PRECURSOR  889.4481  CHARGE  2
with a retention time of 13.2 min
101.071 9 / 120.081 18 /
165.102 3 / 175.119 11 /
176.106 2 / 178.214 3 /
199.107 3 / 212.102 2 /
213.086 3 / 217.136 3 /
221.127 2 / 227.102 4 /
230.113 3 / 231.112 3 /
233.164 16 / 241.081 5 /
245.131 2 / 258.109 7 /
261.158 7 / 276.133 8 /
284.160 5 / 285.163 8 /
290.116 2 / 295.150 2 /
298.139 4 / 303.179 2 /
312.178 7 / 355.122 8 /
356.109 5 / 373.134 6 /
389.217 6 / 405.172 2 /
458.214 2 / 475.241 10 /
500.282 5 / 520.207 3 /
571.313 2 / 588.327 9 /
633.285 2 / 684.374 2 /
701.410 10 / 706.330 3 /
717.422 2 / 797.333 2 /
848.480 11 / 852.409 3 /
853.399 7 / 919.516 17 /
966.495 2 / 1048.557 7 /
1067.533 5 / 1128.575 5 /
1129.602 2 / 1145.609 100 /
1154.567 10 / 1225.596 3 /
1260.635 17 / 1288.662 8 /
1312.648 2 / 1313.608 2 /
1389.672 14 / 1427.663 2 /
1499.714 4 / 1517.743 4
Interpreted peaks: 1145.609 -> y9 | 120.081 -> Imm-F | 1260.635 -> y10 | 919.516 -> y7 | 233.164 -> a2 | 1389.672 -> y11 | 175.119 -> y1 | 848.480 -> y6 | 475.241 -> y3 | 701.410 -> y5 | 101.071 -> Imm-Q | 588.327 -> y4 | 276.133 -> FQ internal | 355.122 -> QED-H2O internal | 312.178 -> y2 | 258.109 -> QE internal | 1048.557 -> y8 | 261.158 -> b2 | 373.134 -> QED internal | 389.217 -> b3 | 1128.575 -> y9-NH3 | 298.139 -> PEA internal | 227.102 -> PE internal | 1517.743 -> y12 | 1499.714 -> y12-H2O | 230.113 -> QE-CO internal | 520.207 -> FQED internal | 213.086 -> DP internal | 199.107 -> PE-CO internal | 458.214 -> y3-NH3 | 295.150 -> y2-NH3 | 633.285 -> b5 | 684.374 -> y5-NH3
Plausible peptides:
1. LFQEDPEAFLLYHR | confident, 99%
Mods: none
Monoisotopic mass: 1776.8835 Da
Matched intensity: 75%
Cleavages seen: 12 of 13
Stretches of unproven order: L1-F2

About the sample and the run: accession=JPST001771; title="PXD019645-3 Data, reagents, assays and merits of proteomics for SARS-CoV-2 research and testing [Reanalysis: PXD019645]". Sample conditions: material: cells. The protease here was trypsin. Spectrometer: Orbitrap Fusion Lumos.